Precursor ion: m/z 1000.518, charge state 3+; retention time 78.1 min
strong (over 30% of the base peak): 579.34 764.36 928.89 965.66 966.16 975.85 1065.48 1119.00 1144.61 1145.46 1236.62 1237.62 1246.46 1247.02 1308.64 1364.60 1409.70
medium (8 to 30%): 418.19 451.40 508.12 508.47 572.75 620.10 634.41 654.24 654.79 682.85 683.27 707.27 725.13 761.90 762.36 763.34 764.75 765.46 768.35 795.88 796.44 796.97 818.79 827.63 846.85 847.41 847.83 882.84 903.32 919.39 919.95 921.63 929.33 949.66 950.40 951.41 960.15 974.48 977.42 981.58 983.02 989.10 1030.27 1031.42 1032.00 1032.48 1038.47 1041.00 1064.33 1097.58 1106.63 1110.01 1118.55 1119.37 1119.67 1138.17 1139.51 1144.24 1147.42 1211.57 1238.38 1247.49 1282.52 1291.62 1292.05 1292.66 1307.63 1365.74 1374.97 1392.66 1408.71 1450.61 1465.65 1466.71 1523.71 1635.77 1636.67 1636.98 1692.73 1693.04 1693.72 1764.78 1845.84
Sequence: [+304.2071]-ISEGPDGAIYTGGLGADGNWGQAGK[+304.2071]
Est. probability: 0.99
PTMs: a TMTpro tag on the N-terminus and a TMTpro tag on K25
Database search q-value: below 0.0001
Protein match: Putative large multi-functional protein (KY5_0679, A0A291Q2I4)
Residues: 506-530
Protein's organism: Streptomyces formicae
Measured neutral mass: 2998.532 Da
Order taken from the database: S2-E3, G4-P5, D6-A8, Y10-T11, G15-A16, D17-N19
Labelled peaks:
  418.19 b1
  451.40 y1
  579.34 y3
  634.41 b3
  682.85 y11++
  707.27 y4
  762.36 b13++
  764.36 y5
  768.35 y13++
  796.44 y14++
  846.85 y15++ or b15++
  928.89 y16++
  950.40 y6
  951.41 y6 isotope
  1031.42 b8
  1106.63 y20++
  1119.00 b20++
  1138.17 b21-H2O++
  1144.61 b9
  1211.57 b22++
  1236.62 y9
  1237.62 b23-H2O++
  1247.02 b23++
  1292.05 y24++
  1307.63 y10 or b10
  1364.60 y11
  1365.74 y11 isotope
  1408.71 b11
  1465.65 b12
  1466.71 b12 isotope
  1635.77 b14
  1636.67 b14 isotope
  1692.73 y15 or b15

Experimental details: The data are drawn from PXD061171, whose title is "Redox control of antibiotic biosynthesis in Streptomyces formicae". The sample was obtained from Streptomyces formicae. Sample conditions: material: whole-cell biomass; medium: SFM agar; time: 5 days growth. Peptides were produced with trypsin as the protease. Recorded with CID fragmentation (instrument: Orbitrap Eclipse). Fragment tolerance: 0.5 m/z.